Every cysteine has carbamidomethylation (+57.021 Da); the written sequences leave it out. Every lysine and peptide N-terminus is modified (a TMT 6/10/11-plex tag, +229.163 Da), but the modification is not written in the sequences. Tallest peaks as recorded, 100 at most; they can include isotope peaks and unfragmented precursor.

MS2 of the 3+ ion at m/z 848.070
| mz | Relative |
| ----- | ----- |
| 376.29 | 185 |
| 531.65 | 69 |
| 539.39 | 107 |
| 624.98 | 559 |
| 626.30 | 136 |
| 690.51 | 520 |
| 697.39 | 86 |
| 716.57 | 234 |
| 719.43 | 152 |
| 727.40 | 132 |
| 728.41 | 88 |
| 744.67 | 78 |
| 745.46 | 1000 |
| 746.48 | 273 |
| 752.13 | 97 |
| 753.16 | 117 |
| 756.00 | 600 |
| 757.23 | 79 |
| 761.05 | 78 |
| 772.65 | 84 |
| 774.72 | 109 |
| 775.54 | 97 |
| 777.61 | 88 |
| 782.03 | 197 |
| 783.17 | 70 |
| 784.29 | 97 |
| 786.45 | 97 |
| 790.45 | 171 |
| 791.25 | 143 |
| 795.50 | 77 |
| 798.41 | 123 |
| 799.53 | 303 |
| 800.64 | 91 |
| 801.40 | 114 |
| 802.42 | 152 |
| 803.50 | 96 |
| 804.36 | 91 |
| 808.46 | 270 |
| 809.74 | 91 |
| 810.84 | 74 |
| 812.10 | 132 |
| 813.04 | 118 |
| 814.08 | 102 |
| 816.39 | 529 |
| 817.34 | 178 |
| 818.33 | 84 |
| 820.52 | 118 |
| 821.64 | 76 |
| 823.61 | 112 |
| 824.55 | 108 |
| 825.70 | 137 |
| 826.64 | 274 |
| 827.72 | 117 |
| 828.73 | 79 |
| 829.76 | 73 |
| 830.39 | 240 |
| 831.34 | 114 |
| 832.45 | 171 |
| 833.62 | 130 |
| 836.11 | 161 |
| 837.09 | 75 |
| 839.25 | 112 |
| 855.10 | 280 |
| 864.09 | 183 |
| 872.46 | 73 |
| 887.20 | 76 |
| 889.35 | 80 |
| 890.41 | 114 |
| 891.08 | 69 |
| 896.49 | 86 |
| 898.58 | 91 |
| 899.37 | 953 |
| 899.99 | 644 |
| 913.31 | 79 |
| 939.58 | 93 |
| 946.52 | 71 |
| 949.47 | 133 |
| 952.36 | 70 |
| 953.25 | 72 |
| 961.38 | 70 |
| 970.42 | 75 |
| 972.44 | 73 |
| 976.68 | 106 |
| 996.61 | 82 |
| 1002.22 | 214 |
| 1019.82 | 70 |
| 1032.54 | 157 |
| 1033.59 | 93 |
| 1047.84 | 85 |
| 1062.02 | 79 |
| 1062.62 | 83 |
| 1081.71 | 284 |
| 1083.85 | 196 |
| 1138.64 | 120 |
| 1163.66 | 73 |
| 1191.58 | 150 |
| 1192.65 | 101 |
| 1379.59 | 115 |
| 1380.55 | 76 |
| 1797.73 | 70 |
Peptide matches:
1. NPTDEYLEGMMSEAPGPINFT, probability 90%
PTMs: only the fixed ones
Monoisotopic mass: 2541.1606 Da
Bond coverage: 13 of 20
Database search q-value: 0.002
Source protein: Myosin regulatory light polypeptide 9 (MYL9, P24844)
Residues: 64-84
Species: Homo sapiens
Neutral mass: 2541.188 Da
Peptide ends: one end was not made by the enzyme
Residues the ladder does not order: N1-E5, P15-G16, P17-I18, F20-T21
Annotation: y7 at 745.46 | y8 at 816.39 | y10 at 1032.54 | y11 at 1163.66 | b5 at 786.45 | b6 at 949.47 | b7 at 1062.62 | b8 at 1191.58 | b9²⁺ at 624.98 | b10 at 1379.59 | b10²⁺ at 690.51 | b11²⁺ at 756.00 | b12²⁺ at 799.53 | b13²⁺ at 864.09 | b14 at 1797.73 | b14²⁺ at 899.37 | b16²⁺ at 976.68 | b18²⁺ at 1081.71 | b19²⁺ at 1138.64 | y7-H2O at 727.40 | y8-H2O at 798.41 | b12-H2O²⁺ at 790.45 | b13-H2O²⁺ at 855.10 | b14-H2O²⁺ at 890.41 | y7 isotope at 746.48 | y8 isotope at 817.34 | y10 isotope at 1033.59 | b8 isotope at 1192.65 | b10 isotope at 1380.55

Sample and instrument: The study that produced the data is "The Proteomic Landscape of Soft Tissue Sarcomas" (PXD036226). The biological material was derived from Homo sapiens. Protease used: trypsin. Data were collected with CID fragmentation on Orbitrap Fusion Lumos. Fragment m/z values are accurate only to about 0.5.